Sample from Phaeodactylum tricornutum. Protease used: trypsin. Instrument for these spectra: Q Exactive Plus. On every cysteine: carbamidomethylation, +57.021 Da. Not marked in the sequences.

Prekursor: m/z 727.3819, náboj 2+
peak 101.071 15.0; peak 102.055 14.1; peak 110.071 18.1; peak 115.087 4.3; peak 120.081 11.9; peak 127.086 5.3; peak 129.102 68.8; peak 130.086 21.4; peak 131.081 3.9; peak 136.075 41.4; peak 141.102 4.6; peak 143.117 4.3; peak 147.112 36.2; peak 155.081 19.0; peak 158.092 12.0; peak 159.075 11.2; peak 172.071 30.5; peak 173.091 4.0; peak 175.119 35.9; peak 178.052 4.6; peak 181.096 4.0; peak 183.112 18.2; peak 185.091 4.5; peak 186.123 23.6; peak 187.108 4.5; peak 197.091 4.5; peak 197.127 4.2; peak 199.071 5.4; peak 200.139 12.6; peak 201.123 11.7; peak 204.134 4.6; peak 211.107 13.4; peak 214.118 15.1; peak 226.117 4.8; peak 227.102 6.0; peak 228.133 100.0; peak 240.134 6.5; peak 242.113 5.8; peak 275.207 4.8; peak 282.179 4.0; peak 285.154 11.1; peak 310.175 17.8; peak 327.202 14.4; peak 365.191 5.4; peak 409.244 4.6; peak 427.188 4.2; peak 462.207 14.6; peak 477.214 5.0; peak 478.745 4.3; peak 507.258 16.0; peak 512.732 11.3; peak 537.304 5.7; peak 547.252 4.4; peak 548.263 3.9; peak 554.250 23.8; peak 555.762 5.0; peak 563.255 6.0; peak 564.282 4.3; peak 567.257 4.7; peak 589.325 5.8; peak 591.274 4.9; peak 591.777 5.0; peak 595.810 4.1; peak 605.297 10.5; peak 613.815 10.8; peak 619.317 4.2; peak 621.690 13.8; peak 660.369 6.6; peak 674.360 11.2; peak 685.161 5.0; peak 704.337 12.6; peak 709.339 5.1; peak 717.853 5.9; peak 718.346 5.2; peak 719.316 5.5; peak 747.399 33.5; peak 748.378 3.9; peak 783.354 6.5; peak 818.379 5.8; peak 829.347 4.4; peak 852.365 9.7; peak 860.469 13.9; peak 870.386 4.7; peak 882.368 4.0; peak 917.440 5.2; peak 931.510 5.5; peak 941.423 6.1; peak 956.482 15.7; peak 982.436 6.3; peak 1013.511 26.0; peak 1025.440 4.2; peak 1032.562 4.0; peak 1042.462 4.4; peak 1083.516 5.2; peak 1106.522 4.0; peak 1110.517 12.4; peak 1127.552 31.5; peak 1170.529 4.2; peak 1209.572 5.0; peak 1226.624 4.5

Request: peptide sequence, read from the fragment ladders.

The precursor at m/z 727.3819, charge 2+, has a neutral mass of 1452.749 Da.

y series, C-terminal end first, starting from the mass of water plus a proton (19.018):
y1 147.112: +128.094 = K
y2 310.175: +163.063 = Y
y3 409.244: +99.069 = V
y4 537.304: +128.060 = Q
y5 674.360: +137.056 = H
y? 956.482: +282.122 = residues left unassigned
y? 1013.511: +57.029 = G
y? 1127.552: +114.041 = N
y? 1226.624: +99.072 = V
What remains between the final y ion and the whole peptide (MH+)? 227.13 = a gap that fits A + R, or L/I + N, or Q + V (order open)

b fragments, read from the N-terminus, starting with one proton (1.007):
b2 228.133: +227.126 = a gap that fits A + R, or L/I + N, or Q + V (order open)
b3 327.202: +99.069 = V

So far the sequence reads [227.126 Da]VNG[282.122 Da]HQVYK, with masses in place of the unread parts.

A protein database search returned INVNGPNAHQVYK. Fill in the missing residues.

IN accounts for the 227.126 gap (calc. 227.127).
PNA accounts for the 282.122 gap (calc. 282.133).
Whole peptide: calculated 1452.747 Da, measured 1452.749.

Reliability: almost certain
Identified fragments: 101.071 (imm Q), 110.071 (imm H), 129.102 (y1-H2O), 130.086 (y1-NH3), 136.075 (imm Y), 147.112 (y1), 200.139 (a2), 211.107 (b2-NH3), 228.133 (b2), 310.175 (y2), 327.202 (b3), 365.191 (internal HQV), 409.244 (y3), 478.745 (y8^2), 507.258 (y9^2), 537.304 (y4), 555.762 (y10-NH3^2), 564.282 (y10^2), 605.297 (y11-NH3^2), 613.815 (y11^2), 674.360 (y5), 956.482 (y8), 1013.511 (y9), 1127.552 (y10), 1226.624 (y11)